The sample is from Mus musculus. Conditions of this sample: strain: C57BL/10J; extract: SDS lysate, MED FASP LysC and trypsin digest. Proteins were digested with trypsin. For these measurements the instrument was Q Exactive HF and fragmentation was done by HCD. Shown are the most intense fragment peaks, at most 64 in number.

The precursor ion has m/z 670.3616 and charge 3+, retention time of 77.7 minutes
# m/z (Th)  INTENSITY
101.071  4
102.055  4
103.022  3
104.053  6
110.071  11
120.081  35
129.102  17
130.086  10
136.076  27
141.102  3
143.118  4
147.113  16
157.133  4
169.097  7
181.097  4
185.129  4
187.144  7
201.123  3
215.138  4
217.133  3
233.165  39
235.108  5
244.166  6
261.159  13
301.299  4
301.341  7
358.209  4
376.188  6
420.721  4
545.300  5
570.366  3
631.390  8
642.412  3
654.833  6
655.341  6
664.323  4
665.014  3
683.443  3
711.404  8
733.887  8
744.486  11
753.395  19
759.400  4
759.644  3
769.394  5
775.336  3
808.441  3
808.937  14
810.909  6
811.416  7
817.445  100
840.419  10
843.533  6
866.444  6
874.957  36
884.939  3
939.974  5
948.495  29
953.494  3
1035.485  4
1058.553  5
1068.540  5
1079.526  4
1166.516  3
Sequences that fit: {"IFDPDRYQMVISRLQK": "99%"}
Modified residues: none | Monoisotopic mass: 2008.0564 Da | Matched intensity: 67% | Bond coverage: 9 of 15 | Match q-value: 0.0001 | Neutral mass: 2008.063 Da | Residues whose order the peaks leave open: P4-D5, R6-Q8, V10-I11, S12-R13, L14-Q15
Fragment matches: 101.071 = immonium Q | 104.053 = immonium M | 120.081 = immonium F | 129.102 = y1-18 | 130.086 = y1-17 | 136.076 = immonium Y | 147.113 = y1 | 201.123 = internal IS | 233.165 = a2 | 261.159 = b2 | 376.188 = b3 | 545.300 = y13(3+) | 631.390 = y5 | 711.404 = y11(2+) | 808.441 = y13-18(2+) | 808.937 = y13-17(2+) | 811.416 = b13(2+) | 817.445 = y13(2+) | 843.533 = y7 | 866.444 = y14-17(2+) | 874.957 = y14(2+) | 939.974 = y15-17(2+) | 948.495 = y15(2+) | 1035.485 = b8 | 1166.516 = b9
Likely interfering peptide: RLQEQNAIDMEIIVNPK [z=3] - 244.166 = y2 | 358.209 = y3 | 683.443 = y6 | 769.394 = b6 | 1058.553 = y9 | 1068.540 = b9